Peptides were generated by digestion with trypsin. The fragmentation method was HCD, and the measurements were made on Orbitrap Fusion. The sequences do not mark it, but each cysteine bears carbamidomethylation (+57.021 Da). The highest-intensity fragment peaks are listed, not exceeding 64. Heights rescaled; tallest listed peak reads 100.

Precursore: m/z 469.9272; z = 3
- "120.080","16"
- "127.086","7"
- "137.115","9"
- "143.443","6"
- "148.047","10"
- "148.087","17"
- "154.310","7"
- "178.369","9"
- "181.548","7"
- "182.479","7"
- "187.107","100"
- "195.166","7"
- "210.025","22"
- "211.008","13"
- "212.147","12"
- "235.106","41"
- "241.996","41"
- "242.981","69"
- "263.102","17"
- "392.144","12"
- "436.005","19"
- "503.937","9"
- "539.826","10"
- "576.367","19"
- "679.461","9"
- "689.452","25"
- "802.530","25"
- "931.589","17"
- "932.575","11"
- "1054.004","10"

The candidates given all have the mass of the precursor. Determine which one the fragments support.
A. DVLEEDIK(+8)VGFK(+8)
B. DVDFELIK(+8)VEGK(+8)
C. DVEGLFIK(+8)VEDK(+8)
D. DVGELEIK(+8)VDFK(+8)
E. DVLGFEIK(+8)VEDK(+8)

The answer is B. Per candidate, the matched b and y ions number 0 for A, 6 for B, 0 for C, 0 for D and 0 for E.

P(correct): 0.99
Peak assignments:
  120.080 imm. F
  137.115 y1-H2O
  187.107 a2
  212.147 y2
  392.144 int DFE
  539.826 y9²⁺
  576.367 y5
  689.452 y6
  802.530 y7
  931.589 y8